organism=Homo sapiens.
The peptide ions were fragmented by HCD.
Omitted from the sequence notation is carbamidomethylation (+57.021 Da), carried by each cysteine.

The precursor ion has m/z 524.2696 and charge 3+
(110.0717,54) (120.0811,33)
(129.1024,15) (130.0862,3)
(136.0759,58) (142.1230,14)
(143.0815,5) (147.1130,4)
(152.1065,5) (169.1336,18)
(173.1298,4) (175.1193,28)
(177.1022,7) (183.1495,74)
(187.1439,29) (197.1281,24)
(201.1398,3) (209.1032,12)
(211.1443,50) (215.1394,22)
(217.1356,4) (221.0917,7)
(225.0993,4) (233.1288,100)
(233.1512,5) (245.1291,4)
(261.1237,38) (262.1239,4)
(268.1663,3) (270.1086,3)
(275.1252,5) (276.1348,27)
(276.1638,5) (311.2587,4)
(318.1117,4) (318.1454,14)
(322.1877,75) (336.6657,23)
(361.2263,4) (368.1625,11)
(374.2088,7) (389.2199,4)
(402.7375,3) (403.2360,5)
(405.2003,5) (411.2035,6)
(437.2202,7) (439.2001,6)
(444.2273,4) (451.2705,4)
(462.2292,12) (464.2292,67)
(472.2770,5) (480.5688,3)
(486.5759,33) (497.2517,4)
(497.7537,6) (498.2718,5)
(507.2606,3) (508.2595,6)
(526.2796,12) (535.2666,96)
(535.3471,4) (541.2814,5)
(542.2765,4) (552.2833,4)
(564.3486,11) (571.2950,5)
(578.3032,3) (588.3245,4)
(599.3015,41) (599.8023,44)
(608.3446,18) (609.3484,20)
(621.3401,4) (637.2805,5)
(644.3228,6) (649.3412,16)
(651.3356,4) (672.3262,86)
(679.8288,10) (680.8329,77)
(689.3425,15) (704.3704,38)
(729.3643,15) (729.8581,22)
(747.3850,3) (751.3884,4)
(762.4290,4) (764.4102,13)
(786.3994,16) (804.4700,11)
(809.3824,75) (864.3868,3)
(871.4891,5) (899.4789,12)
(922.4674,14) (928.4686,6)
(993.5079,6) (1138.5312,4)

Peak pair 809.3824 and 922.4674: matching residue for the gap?
The two peaks differ by 113.0850; this matches leucine or isoleucine (L/I), residue mass 113.0841.

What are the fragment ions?
| m/z | ion |
|---|---|
| 175.12 | y1 +R |
| 276.16 | y2 +T |
| 464.23 | y4 +GM |
| 535.27 | y5 +A |
| 672.33 | y6 +H |
| 336.67 | y6^2 |
| 809.38 | y7 +H |
| 405.20 | y7^2 |
| 922.47 | y8 +I |
| 993.51 | y9 +A |
| 497.25 | y9^2 |
| 599.30 | y11^2 +GF |
| 680.83 | y12^2 +Y |
| 729.36 | y13^2 +P |
| 486.58 | y13^3 |
| 211.14 | b2 +LP |
| 374.21 | b3 +Y |
| 578.30 | b5 +GF |
| 649.34 | b6 +A |
| 762.43 | b7 +I |
| 899.48 | b8 +H |
| 183.15 | a2 |
| 621.34 | a6 |
| 871.49 | a8 |
| 209.10 | int. HA |
| 221.09 | int. YG |
| 233.13 | int. PY-28 |
| 261.12 | int. PY |
| 275.13 | int. HH |
| 276.13 | int. GFA |
| 318.15 | int. PYG |
| 322.19 | int. AIH |
| 368.16 | int. YGF |
| 389.22 | int. GFAI |
| 439.20 | int. YGFA |
| 110.07 | immonium H |
| 120.08 | immonium F |
| 136.08 | immonium Y |
| 599.80 | y11^2 13C |

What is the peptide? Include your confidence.
LPYGFAIHHAGMTR (0.99)